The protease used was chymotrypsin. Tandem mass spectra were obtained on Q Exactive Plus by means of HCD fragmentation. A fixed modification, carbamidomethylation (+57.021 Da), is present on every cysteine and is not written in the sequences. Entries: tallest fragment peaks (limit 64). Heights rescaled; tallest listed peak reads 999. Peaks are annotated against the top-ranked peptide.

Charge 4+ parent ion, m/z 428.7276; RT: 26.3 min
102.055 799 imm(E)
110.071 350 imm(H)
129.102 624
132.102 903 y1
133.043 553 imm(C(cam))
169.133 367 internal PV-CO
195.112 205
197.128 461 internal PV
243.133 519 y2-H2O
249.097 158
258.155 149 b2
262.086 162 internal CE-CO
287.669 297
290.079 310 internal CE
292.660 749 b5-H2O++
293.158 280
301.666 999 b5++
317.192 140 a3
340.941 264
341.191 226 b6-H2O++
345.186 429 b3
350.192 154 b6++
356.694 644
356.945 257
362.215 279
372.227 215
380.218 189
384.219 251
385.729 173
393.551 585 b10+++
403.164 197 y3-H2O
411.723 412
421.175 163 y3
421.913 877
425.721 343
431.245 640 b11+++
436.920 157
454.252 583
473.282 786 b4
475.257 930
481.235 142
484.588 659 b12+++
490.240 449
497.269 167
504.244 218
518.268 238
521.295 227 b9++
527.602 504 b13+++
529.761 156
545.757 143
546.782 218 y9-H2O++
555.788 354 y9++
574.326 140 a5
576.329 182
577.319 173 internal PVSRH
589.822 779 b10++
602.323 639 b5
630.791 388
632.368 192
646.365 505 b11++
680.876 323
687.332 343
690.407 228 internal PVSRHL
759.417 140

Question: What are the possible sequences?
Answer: RTSKEPVSRHLCEL
Confidence: 99%
Other contenders: none

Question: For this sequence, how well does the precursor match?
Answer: The computed m/z is 428.7282; the error is therefore -1.3 ppm.

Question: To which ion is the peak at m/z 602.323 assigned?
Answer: Ion b5 is the peak at m/z 602.323: the first 5 residues (RTSKE), charge 1+.

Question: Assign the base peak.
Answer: Ion b5++ is the peak at m/z 301.666: the first 5 residues (RTSKE), charge 2+.

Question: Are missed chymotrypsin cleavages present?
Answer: 1 in total, after L11.